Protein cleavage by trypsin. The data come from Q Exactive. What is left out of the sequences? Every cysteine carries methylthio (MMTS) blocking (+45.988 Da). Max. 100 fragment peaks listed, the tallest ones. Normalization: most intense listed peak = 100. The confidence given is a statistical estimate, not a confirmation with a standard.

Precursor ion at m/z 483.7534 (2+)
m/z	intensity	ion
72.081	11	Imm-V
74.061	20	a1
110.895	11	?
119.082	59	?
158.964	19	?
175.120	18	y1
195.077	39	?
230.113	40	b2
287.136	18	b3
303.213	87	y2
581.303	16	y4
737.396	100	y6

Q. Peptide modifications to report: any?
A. No modifications to list.

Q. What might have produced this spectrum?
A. TQGVYDKR - confident

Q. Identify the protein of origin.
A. Nuclear segregation protein BFR1 (BFR1, P38934), residues 200 to 207.